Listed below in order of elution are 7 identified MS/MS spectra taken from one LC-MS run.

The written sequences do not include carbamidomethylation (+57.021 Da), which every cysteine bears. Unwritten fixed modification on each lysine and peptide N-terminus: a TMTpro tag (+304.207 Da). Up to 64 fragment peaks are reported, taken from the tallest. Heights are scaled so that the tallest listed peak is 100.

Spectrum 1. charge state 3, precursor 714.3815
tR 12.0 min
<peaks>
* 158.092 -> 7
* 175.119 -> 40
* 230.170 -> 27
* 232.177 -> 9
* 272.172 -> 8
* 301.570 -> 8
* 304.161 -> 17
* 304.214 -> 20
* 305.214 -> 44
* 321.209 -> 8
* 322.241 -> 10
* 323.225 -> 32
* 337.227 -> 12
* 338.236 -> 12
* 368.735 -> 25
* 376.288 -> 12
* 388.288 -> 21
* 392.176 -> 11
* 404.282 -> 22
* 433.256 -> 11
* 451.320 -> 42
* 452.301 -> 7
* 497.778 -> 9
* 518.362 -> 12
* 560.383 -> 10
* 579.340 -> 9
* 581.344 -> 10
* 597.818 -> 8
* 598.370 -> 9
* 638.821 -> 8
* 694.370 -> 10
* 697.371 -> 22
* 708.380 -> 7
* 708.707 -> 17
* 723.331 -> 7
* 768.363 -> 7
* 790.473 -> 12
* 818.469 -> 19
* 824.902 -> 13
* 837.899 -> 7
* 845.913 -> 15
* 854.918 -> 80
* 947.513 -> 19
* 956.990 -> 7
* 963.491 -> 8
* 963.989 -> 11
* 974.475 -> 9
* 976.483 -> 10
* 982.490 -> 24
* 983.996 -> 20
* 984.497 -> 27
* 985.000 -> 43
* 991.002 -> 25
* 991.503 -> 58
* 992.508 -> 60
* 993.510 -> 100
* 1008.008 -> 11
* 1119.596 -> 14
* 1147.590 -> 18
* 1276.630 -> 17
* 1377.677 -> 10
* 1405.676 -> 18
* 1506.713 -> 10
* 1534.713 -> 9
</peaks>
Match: VREEEAEEEERK
Estimated confidence: high
PTMs: only the fixed ones
Molecular formula: C77[13C]14H151N21[15N]4O33
Mass error: -1.4 ppm
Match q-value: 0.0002
Stretches of unproven order: A6-E7
Peak annotations:
<peaks>
* 158.092 -> 7 = unassigned
* 175.119 -> 40 = unassigned
* 230.170 -> 27 = unassigned
* 232.177 -> 9 = unassigned
* 272.172 -> 8 = unassigned
* 301.570 -> 8 = unassigned
* 304.161 -> 17 = unassigned
* 304.214 -> 20 = y2++
* 305.214 -> 44 = intact tag
* 321.209 -> 8 = unassigned
* 322.241 -> 10 = unassigned
* 323.225 -> 32 = unassigned
* 337.227 -> 12 = unassigned
* 338.236 -> 12 = unassigned
* 368.735 -> 25 = y3++
* 376.288 -> 12 = a1
* 388.288 -> 21 = unassigned
* 392.176 -> 11 = unassigned
* 404.282 -> 22 = b1
* 433.256 -> 11 = y4++
* 451.320 -> 42 = y1
* 452.301 -> 7 = unassigned
* 497.778 -> 9 = y5++
* 518.362 -> 12 = unassigned
* 560.383 -> 10 = b2
* 579.340 -> 9 = unassigned
* 581.344 -> 10 = unassigned
* 597.818 -> 8 = y7++
* 598.370 -> 9 = unassigned
* 638.821 -> 8 = b8++
* 694.370 -> 10 = unassigned
* 697.371 -> 22 = unassigned
* 708.380 -> 7 = parent-H2O+++
* 708.707 -> 17 = parent-NH3+++
* 723.331 -> 7 = unassigned
* 768.363 -> 7 = unassigned
* 790.473 -> 12 = a4
* 818.469 -> 19 = b4
* 824.902 -> 13 = unassigned
* 837.899 -> 7 = unassigned
* 845.913 -> 15 = b11++
* 854.918 -> 80 = unassigned
* 947.513 -> 19 = b5
* 956.990 -> 7 = unassigned
* 963.491 -> 8 = unassigned
* 963.989 -> 11 = unassigned
* 974.475 -> 9 = unassigned
* 976.483 -> 10 = unassigned
* 982.490 -> 24 = unassigned
* 983.996 -> 20 = unassigned
* 984.497 -> 27 = unassigned
* 985.000 -> 43 = unassigned
* 991.002 -> 25 = unassigned
* 991.503 -> 58 = unassigned
* 992.508 -> 60 = unassigned
* 993.510 -> 100 = unassigned
* 1008.008 -> 11 = unassigned
* 1119.596 -> 14 = a7
* 1147.590 -> 18 = b7
* 1276.630 -> 17 = b8
* 1377.677 -> 10 = a9
* 1405.676 -> 18 = b9
* 1506.713 -> 10 = unassigned
* 1534.713 -> 9 = b10
</peaks>

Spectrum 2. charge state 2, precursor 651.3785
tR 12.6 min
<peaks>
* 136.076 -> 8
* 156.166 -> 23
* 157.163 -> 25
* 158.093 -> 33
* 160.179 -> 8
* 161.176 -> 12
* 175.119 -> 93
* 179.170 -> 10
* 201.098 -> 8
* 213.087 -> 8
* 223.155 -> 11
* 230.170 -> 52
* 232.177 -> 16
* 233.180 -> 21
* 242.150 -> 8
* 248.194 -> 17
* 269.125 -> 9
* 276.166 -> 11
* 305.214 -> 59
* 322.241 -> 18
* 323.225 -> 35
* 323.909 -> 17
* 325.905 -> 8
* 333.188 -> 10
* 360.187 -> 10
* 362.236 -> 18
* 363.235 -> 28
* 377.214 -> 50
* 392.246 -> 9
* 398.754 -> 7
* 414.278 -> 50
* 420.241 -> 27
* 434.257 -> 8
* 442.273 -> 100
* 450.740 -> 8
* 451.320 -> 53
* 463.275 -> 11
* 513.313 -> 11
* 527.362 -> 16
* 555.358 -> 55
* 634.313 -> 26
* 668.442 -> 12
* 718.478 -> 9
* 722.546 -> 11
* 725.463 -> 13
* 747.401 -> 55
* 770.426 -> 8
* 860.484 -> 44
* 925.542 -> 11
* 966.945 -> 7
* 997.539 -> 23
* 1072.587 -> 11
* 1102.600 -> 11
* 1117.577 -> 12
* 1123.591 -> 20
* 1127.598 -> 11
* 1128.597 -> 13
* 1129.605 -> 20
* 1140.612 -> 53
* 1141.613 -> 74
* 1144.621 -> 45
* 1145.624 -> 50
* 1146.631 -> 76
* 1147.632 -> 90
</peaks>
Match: HIIGAETTR
Estimated confidence: high
PTMs: only the fixed ones
Molecular formula: C50[13C]7H97N15[15N]2O17
Mass error: +0.0 ppm
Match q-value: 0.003
Stretches of unproven order: none
Peak annotations:
<peaks>
* 136.076 -> 8 = unassigned
* 156.166 -> 23 = unassigned
* 157.163 -> 25 = unassigned
* 158.093 -> 33 = y1-NH3
* 160.179 -> 8 = unassigned
* 161.176 -> 12 = unassigned
* 175.119 -> 93 = y1
* 179.170 -> 10 = unassigned
* 201.098 -> 8 = unassigned
* 213.087 -> 8 = unassigned
* 223.155 -> 11 = unassigned
* 230.170 -> 52 = unassigned
* 232.177 -> 16 = unassigned
* 233.180 -> 21 = unassigned
* 242.150 -> 8 = int. IGA
* 248.194 -> 17 = unassigned
* 269.125 -> 9 = unassigned
* 276.166 -> 11 = y2
* 305.214 -> 59 = intact tag
* 322.241 -> 18 = unassigned
* 323.225 -> 35 = unassigned
* 323.909 -> 17 = unassigned
* 325.905 -> 8 = unassigned
* 333.188 -> 10 = unassigned
* 360.187 -> 10 = y3-NH3
* 362.236 -> 18 = unassigned
* 363.235 -> 28 = b4++
* 377.214 -> 50 = y3
* 392.246 -> 9 = unassigned
* 398.754 -> 7 = b5++
* 414.278 -> 50 = a1
* 420.241 -> 27 = unassigned
* 434.257 -> 8 = unassigned
* 442.273 -> 100 = b1
* 450.740 -> 8 = unassigned
* 451.320 -> 53 = unassigned
* 463.275 -> 11 = b6++
* 513.313 -> 11 = unassigned
* 527.362 -> 16 = a2
* 555.358 -> 55 = b2
* 634.313 -> 26 = y6
* 668.442 -> 12 = b3
* 718.478 -> 9 = unassigned
* 722.546 -> 11 = unassigned
* 725.463 -> 13 = b4
* 747.401 -> 55 = y7
* 770.426 -> 8 = unassigned
* 860.484 -> 44 = y8
* 925.542 -> 11 = b6
* 966.945 -> 7 = unassigned
* 997.539 -> 23 = unassigned
* 1072.587 -> 11 = unassigned
* 1102.600 -> 11 = unassigned
* 1117.577 -> 12 = unassigned
* 1123.591 -> 20 = unassigned
* 1127.598 -> 11 = unassigned
* 1128.597 -> 13 = unassigned
* 1129.605 -> 20 = unassigned
* 1140.612 -> 53 = unassigned
* 1141.613 -> 74 = unassigned
* 1144.621 -> 45 = unassigned
* 1145.624 -> 50 = unassigned
* 1146.631 -> 76 = unassigned
* 1147.632 -> 90 = unassigned
</peaks>

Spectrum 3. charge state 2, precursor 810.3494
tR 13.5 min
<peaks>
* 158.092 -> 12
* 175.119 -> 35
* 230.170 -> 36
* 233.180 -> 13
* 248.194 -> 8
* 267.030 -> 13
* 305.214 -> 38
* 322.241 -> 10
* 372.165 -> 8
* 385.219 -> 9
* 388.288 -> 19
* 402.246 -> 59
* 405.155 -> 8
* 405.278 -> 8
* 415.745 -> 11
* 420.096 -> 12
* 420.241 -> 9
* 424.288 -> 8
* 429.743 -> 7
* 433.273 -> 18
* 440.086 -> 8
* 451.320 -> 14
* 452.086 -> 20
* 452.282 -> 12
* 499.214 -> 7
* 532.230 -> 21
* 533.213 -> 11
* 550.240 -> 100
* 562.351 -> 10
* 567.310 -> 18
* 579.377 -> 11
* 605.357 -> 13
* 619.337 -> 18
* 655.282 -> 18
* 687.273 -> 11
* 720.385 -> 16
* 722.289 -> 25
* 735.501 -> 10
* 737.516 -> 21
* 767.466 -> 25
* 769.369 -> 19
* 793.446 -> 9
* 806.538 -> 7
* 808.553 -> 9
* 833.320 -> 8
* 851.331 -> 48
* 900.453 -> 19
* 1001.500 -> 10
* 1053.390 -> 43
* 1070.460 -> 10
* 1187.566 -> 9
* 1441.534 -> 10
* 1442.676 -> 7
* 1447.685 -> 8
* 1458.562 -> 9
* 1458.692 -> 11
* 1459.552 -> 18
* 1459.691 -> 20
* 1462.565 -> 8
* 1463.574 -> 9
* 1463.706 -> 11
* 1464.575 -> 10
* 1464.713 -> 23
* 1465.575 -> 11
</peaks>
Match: FDSDEGDQCSR
Estimated confidence: high
PTMs: only the fixed ones
Molecular formula: C58[13C]7H99N17[15N]2O27S
Mass error: -0.7 ppm
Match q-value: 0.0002
Stretches of unproven order: S3-D4, G6-D7, Q8-S10
Peak annotations:
<peaks>
* 158.092 -> 12 = y1-NH3
* 175.119 -> 35 = y1
* 230.170 -> 36 = unassigned
* 233.180 -> 13 = unassigned
* 248.194 -> 8 = unassigned
* 267.030 -> 13 = unassigned
* 305.214 -> 38 = intact tag
* 322.241 -> 10 = unassigned
* 372.165 -> 8 = unassigned
* 385.219 -> 9 = unassigned
* 388.288 -> 19 = unassigned
* 402.246 -> 59 = unassigned
* 405.155 -> 8 = y3-NH3
* 405.278 -> 8 = unassigned
* 415.745 -> 11 = unassigned
* 420.096 -> 12 = unassigned
* 420.241 -> 9 = unassigned
* 424.288 -> 8 = a1
* 429.743 -> 7 = unassigned
* 433.273 -> 18 = unassigned
* 440.086 -> 8 = unassigned
* 451.320 -> 14 = unassigned
* 452.086 -> 20 = unassigned
* 452.282 -> 12 = b1
* 499.214 -> 7 = unassigned
* 532.230 -> 21 = y4-H2O
* 533.213 -> 11 = y4-NH3
* 550.240 -> 100 = y4
* 562.351 -> 10 = unassigned
* 567.310 -> 18 = b2
* 579.377 -> 11 = unassigned
* 605.357 -> 13 = unassigned
* 619.337 -> 18 = unassigned
* 655.282 -> 18 = unassigned
* 687.273 -> 11 = unassigned
* 720.385 -> 16 = unassigned
* 722.289 -> 25 = y6
* 735.501 -> 10 = unassigned
* 737.516 -> 21 = unassigned
* 767.466 -> 25 = unassigned
* 769.369 -> 19 = b4
* 793.446 -> 9 = unassigned
* 806.538 -> 7 = unassigned
* 808.553 -> 9 = unassigned
* 833.320 -> 8 = y7-H2O
* 851.331 -> 48 = y7
* 900.453 -> 19 = unassigned
* 1001.500 -> 10 = unassigned
* 1053.390 -> 43 = y9
* 1070.460 -> 10 = b7
* 1187.566 -> 9 = unassigned
* 1441.534 -> 10 = unassigned
* 1442.676 -> 7 = unassigned
* 1447.685 -> 8 = unassigned
* 1458.562 -> 9 = unassigned
* 1458.692 -> 11 = unassigned
* 1459.552 -> 18 = unassigned
* 1459.691 -> 20 = unassigned
* 1462.565 -> 8 = unassigned
* 1463.574 -> 9 = unassigned
* 1463.706 -> 11 = unassigned
* 1464.575 -> 10 = unassigned
* 1464.713 -> 23 = unassigned
* 1465.575 -> 11 = unassigned
</peaks>

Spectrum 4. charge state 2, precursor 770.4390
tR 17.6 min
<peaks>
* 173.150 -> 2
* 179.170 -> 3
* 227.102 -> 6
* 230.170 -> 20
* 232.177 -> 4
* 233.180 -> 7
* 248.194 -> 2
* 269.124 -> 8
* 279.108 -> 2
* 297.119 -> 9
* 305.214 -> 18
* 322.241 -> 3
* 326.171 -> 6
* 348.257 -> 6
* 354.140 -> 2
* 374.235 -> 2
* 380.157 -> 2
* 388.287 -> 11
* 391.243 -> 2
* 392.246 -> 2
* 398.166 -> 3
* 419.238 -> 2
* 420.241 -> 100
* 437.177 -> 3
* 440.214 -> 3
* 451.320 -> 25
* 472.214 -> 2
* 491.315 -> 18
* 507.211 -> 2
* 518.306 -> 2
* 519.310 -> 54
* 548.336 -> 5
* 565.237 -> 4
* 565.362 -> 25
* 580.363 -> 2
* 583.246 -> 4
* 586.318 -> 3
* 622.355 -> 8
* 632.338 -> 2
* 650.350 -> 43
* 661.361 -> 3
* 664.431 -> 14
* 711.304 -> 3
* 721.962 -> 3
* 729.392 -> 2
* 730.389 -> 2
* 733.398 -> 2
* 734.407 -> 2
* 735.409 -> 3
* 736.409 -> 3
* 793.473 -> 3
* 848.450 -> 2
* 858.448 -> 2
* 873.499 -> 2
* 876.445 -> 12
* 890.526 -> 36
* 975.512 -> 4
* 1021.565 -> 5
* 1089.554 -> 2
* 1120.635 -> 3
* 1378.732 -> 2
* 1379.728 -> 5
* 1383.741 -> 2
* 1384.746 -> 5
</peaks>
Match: DVMPEVNK
Estimated confidence: high
PTMs: only the fixed ones
Molecular formula: C55[13C]14H116N12[15N]4O20S
Mass error: +0.7 ppm
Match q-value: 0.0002
From protein: Glucose-6-phosphate isomerase (Gpi, Q6P6V0)
Stretches of unproven order: none
Peak annotations:
<peaks>
* 173.150 -> 2 = unassigned
* 179.170 -> 3 = unassigned
* 227.102 -> 6 = int. PE
* 230.170 -> 20 = unassigned
* 232.177 -> 4 = unassigned
* 233.180 -> 7 = unassigned
* 248.194 -> 2 = unassigned
* 269.124 -> 8 = unassigned
* 279.108 -> 2 = unassigned
* 297.119 -> 9 = unassigned
* 305.214 -> 18 = intact tag
* 322.241 -> 3 = unassigned
* 326.171 -> 6 = int. PEV
* 348.257 -> 6 = unassigned
* 354.140 -> 2 = unassigned
* 374.235 -> 2 = unassigned
* 380.157 -> 2 = unassigned
* 388.287 -> 11 = unassigned
* 391.243 -> 2 = unassigned
* 392.246 -> 2 = a1
* 398.166 -> 3 = unassigned
* 419.238 -> 2 = unassigned
* 420.241 -> 100 = b1
* 437.177 -> 3 = unassigned
* 440.214 -> 3 = int. PEVN
* 451.320 -> 25 = y1
* 472.214 -> 2 = unassigned
* 491.315 -> 18 = a2
* 507.211 -> 2 = unassigned
* 518.306 -> 2 = unassigned
* 519.310 -> 54 = b2
* 548.336 -> 5 = y2-NH3
* 565.237 -> 4 = unassigned
* 565.362 -> 25 = y2
* 580.363 -> 2 = unassigned
* 583.246 -> 4 = unassigned
* 586.318 -> 3 = unassigned
* 622.355 -> 8 = a3
* 632.338 -> 2 = b3-H2O
* 650.350 -> 43 = b3
* 661.361 -> 3 = unassigned
* 664.431 -> 14 = y3
* 711.304 -> 3 = unassigned
* 721.962 -> 3 = unassigned
* 729.392 -> 2 = b4-H2O
* 730.389 -> 2 = unassigned
* 733.398 -> 2 = unassigned
* 734.407 -> 2 = unassigned
* 735.409 -> 3 = unassigned
* 736.409 -> 3 = unassigned
* 793.473 -> 3 = y4
* 848.450 -> 2 = a5
* 858.448 -> 2 = unassigned
* 873.499 -> 2 = y5-NH3
* 876.445 -> 12 = b5
* 890.526 -> 36 = y5
* 975.512 -> 4 = b6
* 1021.565 -> 5 = y6
* 1089.554 -> 2 = b7
* 1120.635 -> 3 = y7
* 1378.732 -> 2 = unassigned
* 1379.728 -> 5 = unassigned
* 1383.741 -> 2 = unassigned
* 1384.746 -> 5 = unassigned
</peaks>

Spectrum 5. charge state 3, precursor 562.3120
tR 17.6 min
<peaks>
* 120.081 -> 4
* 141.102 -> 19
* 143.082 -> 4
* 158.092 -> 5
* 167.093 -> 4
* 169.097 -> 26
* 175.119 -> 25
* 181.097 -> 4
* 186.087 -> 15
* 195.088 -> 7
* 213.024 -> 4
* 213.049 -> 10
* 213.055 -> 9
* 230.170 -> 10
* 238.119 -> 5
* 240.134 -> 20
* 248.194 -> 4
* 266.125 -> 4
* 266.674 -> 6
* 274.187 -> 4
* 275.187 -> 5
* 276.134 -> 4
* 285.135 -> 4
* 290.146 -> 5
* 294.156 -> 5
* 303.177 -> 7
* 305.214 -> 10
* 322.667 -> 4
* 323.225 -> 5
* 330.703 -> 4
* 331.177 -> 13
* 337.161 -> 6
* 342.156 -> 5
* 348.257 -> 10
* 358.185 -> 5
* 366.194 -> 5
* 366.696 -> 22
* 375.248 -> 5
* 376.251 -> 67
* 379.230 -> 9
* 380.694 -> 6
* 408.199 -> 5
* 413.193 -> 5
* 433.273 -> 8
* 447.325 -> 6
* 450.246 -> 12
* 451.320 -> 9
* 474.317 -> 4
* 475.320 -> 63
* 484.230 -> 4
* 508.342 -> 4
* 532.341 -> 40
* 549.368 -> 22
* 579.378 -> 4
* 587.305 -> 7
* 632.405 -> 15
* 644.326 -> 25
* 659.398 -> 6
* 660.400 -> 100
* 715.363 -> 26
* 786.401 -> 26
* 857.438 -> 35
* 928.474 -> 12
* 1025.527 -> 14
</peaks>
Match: AVGQPAAAAGHFQR
Estimated confidence: high
PTMs: only the fixed ones
Molecular formula: C68[13C]7H118N22[15N]2O20
Mass error: +0.7 ppm
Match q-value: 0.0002
From protein: 40-kDa huntingtin-associated protein (F8a1, M0RDU0)
Stretches of unproven order: none
Peak annotations:
<peaks>
* 120.081 -> 4 = Imm-F
* 141.102 -> 19 = int. PA-CO
* 143.082 -> 4 = int. AA
* 158.092 -> 5 = y1-NH3
* 167.093 -> 4 = int. GH-CO
* 169.097 -> 26 = int. PA
* 175.119 -> 25 = y1
* 181.097 -> 4 = unassigned
* 186.087 -> 15 = int. GQ
* 195.088 -> 7 = int. GH
* 213.024 -> 4 = unassigned
* 213.049 -> 10 = unassigned
* 213.055 -> 9 = unassigned
* 230.170 -> 10 = unassigned
* 238.119 -> 5 = unassigned
* 240.134 -> 20 = int. PAA
* 248.194 -> 4 = unassigned
* 266.125 -> 4 = int. AGH
* 266.674 -> 6 = unassigned
* 274.187 -> 4 = unassigned
* 275.187 -> 5 = unassigned
* 276.134 -> 4 = int. FQ
* 285.135 -> 4 = int. HF
* 290.146 -> 5 = unassigned
* 294.156 -> 5 = y4++
* 303.177 -> 7 = y2
* 305.214 -> 10 = intact tag
* 322.667 -> 4 = y5++
* 323.225 -> 5 = unassigned
* 330.703 -> 4 = unassigned
* 331.177 -> 13 = unassigned
* 337.161 -> 6 = int. AAGH
* 342.156 -> 5 = int. GHF
* 348.257 -> 10 = a1
* 358.185 -> 5 = y6++
* 366.194 -> 5 = unassigned
* 366.696 -> 22 = unassigned
* 375.248 -> 5 = unassigned
* 376.251 -> 67 = b1
* 379.230 -> 9 = unassigned
* 380.694 -> 6 = unassigned
* 408.199 -> 5 = unassigned
* 413.193 -> 5 = int. HFQ
* 433.273 -> 8 = unassigned
* 447.325 -> 6 = a2
* 450.246 -> 12 = y3
* 451.320 -> 9 = unassigned
* 474.317 -> 4 = unassigned
* 475.320 -> 63 = b2
* 484.230 -> 4 = unassigned
* 508.342 -> 4 = unassigned
* 532.341 -> 40 = b3
* 549.368 -> 22 = unassigned
* 579.378 -> 4 = unassigned
* 587.305 -> 7 = y4
* 632.405 -> 15 = a4
* 644.326 -> 25 = y5
* 659.398 -> 6 = unassigned
* 660.400 -> 100 = b4
* 715.363 -> 26 = y6
* 786.401 -> 26 = y7
* 857.438 -> 35 = y8
* 928.474 -> 12 = y9
* 1025.527 -> 14 = y10
</peaks>

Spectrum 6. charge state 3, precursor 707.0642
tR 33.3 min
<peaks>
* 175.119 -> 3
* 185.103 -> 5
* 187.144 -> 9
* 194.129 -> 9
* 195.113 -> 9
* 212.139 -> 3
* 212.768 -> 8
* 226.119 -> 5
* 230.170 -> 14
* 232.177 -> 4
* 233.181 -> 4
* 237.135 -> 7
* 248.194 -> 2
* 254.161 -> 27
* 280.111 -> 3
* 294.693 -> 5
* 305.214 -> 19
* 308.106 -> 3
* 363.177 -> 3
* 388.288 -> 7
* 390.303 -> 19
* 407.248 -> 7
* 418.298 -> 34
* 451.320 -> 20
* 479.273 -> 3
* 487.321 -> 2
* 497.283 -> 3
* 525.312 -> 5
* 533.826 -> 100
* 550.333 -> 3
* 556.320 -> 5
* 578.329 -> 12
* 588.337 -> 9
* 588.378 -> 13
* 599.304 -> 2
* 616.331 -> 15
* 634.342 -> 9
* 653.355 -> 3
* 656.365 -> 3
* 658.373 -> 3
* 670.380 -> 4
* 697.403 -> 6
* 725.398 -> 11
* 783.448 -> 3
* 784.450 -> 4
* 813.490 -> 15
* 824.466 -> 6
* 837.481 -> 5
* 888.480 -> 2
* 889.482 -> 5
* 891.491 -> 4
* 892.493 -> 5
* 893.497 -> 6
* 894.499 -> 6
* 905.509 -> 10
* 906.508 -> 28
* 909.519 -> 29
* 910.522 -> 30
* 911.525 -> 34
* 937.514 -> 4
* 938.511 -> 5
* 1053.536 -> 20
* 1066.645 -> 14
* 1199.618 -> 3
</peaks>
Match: ICFVNDPRPQHK
Estimated confidence: high
PTMs: only the fixed ones
Molecular formula: C82[13C]14H153N23[15N]4O24S
Mass error: +2.6 ppm
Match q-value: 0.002
From protein: Bleomycin hydrolase (Blmh, P70645)
Stretches of unproven order: P7-R8, P9-Q10
Peak annotations:
<peaks>
* 175.119 -> 3 = unassigned
* 185.103 -> 5 = unassigned
* 187.144 -> 9 = unassigned
* 194.129 -> 9 = unassigned
* 195.113 -> 9 = unassigned
* 212.139 -> 3 = unassigned
* 212.768 -> 8 = unassigned
* 226.119 -> 5 = int. PQ
* 230.170 -> 14 = unassigned
* 232.177 -> 4 = unassigned
* 233.181 -> 4 = unassigned
* 237.135 -> 7 = unassigned
* 248.194 -> 2 = unassigned
* 254.161 -> 27 = int. PR
* 280.111 -> 3 = int. CF-CO
* 294.693 -> 5 = y2++
* 305.214 -> 19 = intact tag
* 308.106 -> 3 = int. CF
* 363.177 -> 3 = int. PQH
* 388.288 -> 7 = unassigned
* 390.303 -> 19 = a1
* 407.248 -> 7 = y4++
* 418.298 -> 34 = b1
* 451.320 -> 20 = y1
* 479.273 -> 3 = int. PRPQ
* 487.321 -> 2 = unassigned
* 497.283 -> 3 = unassigned
* 525.312 -> 5 = y6-NH3++
* 533.826 -> 100 = y6++
* 550.333 -> 3 = a2
* 556.320 -> 5 = unassigned
* 578.329 -> 12 = b2
* 588.337 -> 9 = unassigned
* 588.378 -> 13 = y2
* 599.304 -> 2 = unassigned
* 616.331 -> 15 = int. PRPQH
* 634.342 -> 9 = unassigned
* 653.355 -> 3 = unassigned
* 656.365 -> 3 = unassigned
* 658.373 -> 3 = unassigned
* 670.380 -> 4 = unassigned
* 697.403 -> 6 = a3
* 725.398 -> 11 = b3
* 783.448 -> 3 = unassigned
* 784.450 -> 4 = unassigned
* 813.490 -> 15 = y4
* 824.466 -> 6 = b4
* 837.481 -> 5 = unassigned
* 888.480 -> 2 = unassigned
* 889.482 -> 5 = unassigned
* 891.491 -> 4 = unassigned
* 892.493 -> 5 = unassigned
* 893.497 -> 6 = unassigned
* 894.499 -> 6 = unassigned
* 905.509 -> 10 = unassigned
* 906.508 -> 28 = unassigned
* 909.519 -> 29 = unassigned
* 910.522 -> 30 = unassigned
* 911.525 -> 34 = unassigned
* 937.514 -> 4 = unassigned
* 938.511 -> 5 = b5
* 1053.536 -> 20 = b6
* 1066.645 -> 14 = y6
* 1199.618 -> 3 = unassigned
</peaks>

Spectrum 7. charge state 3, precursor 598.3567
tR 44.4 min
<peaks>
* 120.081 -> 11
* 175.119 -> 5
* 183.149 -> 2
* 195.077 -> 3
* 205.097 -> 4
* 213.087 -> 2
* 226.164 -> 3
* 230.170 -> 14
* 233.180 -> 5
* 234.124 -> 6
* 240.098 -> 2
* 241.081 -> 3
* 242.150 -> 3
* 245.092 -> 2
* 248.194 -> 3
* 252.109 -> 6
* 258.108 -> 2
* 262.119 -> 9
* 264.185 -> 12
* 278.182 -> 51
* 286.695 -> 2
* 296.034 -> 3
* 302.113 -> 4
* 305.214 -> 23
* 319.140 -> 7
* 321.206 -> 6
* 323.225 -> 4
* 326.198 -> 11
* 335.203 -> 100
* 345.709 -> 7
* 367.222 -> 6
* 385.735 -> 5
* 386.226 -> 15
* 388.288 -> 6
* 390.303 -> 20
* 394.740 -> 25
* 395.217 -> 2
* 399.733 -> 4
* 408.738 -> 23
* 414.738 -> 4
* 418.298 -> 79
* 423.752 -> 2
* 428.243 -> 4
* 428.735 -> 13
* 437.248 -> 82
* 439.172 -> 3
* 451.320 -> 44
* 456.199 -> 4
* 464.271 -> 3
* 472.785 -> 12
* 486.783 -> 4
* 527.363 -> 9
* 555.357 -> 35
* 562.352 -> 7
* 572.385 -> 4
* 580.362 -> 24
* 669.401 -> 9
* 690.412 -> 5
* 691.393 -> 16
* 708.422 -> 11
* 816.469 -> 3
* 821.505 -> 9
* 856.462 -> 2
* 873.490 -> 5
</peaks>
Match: IHNFGVIQEK
Estimated confidence: high
PTMs: only the fixed ones
Molecular formula: C70[13C]14H135N17[15N]4O21
Mass error: -0.5 ppm
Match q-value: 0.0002
From protein: Very long-chain specific acyl-CoA dehydrogenase, mitochondrial (Acadvl, P45953)
Stretches of unproven order: none
Peak annotations:
<peaks>
* 120.081 -> 11 = Imm-F
* 175.119 -> 5 = unassigned
* 183.149 -> 2 = unassigned
* 195.077 -> 3 = unassigned
* 205.097 -> 4 = int. FG
* 213.087 -> 2 = unassigned
* 226.164 -> 3 = y1++
* 230.170 -> 14 = unassigned
* 233.180 -> 5 = unassigned
* 234.124 -> 6 = int. NF-CO
* 240.098 -> 2 = int. QE-H2O
* 241.081 -> 3 = unassigned
* 242.150 -> 3 = int. IQ
* 245.092 -> 2 = unassigned
* 248.194 -> 3 = unassigned
* 252.109 -> 6 = int. HN
* 258.108 -> 2 = int. QE
* 262.119 -> 9 = int. NF
* 264.185 -> 12 = unassigned
* 278.182 -> 51 = b2++
* 286.695 -> 2 = unassigned
* 296.034 -> 3 = unassigned
* 302.113 -> 4 = unassigned
* 305.214 -> 23 = intact tag
* 319.140 -> 7 = int. NFG
* 321.206 -> 6 = unassigned
* 323.225 -> 4 = unassigned
* 326.198 -> 11 = b3-H2O++
* 335.203 -> 100 = b3++
* 345.709 -> 7 = y3-H2O++
* 367.222 -> 6 = unassigned
* 385.735 -> 5 = unassigned
* 386.226 -> 15 = unassigned
* 388.288 -> 6 = unassigned
* 390.303 -> 20 = a1
* 394.740 -> 25 = unassigned
* 395.217 -> 2 = unassigned
* 399.733 -> 4 = b4-H2O++
* 408.738 -> 23 = b4++
* 414.738 -> 4 = unassigned
* 418.298 -> 79 = b1
* 423.752 -> 2 = unassigned
* 428.243 -> 4 = b5-H2O++
* 428.735 -> 13 = b5-NH3++
* 437.248 -> 82 = b5++
* 439.172 -> 3 = unassigned
* 451.320 -> 44 = y1
* 456.199 -> 4 = int. HNFG
* 464.271 -> 3 = unassigned
* 472.785 -> 12 = unassigned
* 486.783 -> 4 = b6++
* 527.363 -> 9 = a2
* 555.357 -> 35 = b2
* 562.352 -> 7 = y2-H2O
* 572.385 -> 4 = unassigned
* 580.362 -> 24 = y2
* 669.401 -> 9 = b3
* 690.412 -> 5 = y3-H2O
* 691.393 -> 16 = y3-NH3
* 708.422 -> 11 = y3
* 816.469 -> 3 = b4
* 821.505 -> 9 = y4
* 856.462 -> 2 = b5-NH3
* 873.490 -> 5 = b5
</peaks>

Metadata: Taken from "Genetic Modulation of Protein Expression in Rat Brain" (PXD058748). Material from Rattus norvegicus was analysed. The sample: material: whole brain. The proteins underwent trypsin digestion. Instrument used: Orbitrap Fusion. Fragmentation used: HCD.